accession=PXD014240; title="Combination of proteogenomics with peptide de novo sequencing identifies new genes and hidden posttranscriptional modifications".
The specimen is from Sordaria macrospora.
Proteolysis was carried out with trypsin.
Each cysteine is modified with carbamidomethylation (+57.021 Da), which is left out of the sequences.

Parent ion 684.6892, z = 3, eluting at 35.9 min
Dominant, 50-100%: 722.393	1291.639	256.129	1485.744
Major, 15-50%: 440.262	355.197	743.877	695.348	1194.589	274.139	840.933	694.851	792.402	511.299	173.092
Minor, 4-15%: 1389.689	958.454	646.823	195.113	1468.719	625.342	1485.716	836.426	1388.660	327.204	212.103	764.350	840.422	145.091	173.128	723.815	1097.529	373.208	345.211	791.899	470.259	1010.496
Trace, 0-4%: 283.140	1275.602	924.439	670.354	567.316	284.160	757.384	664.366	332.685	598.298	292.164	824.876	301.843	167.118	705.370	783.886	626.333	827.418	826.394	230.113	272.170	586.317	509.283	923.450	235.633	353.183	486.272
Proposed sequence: TATVPPPPPPSSSNPNAPAPR - confident
Mass error: +1.1 ppm
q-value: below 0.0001
Order taken from the database: T1-A2, P18-A19, P20-R21
Ions assigned: 722.393 y7, 1291.639 y13, 256.129 b3-18, 1485.744 y15, 440.262 y4, 355.197 b4-18, 1194.589 y12, 274.139 b3, 694.851 y14^2, 511.299 y5, 173.092 b2, 195.113 int(PP), 1468.719 y15-17, 625.342 y6, 836.426 y8, 212.103 int(NP), 840.422 y17^2, 1097.529 y11, 373.208 b4, 345.211 a4, 791.899 y16^2, 470.259 b5, 1010.496 y10, 283.140 int(PNA), 567.316 b6, 664.366 b7, 292.164 int(PPP), 167.118 int(PP-28), 705.370 y7-17, 272.170 y2, 353.183 y7-17^2, 486.272 int(PPPPP)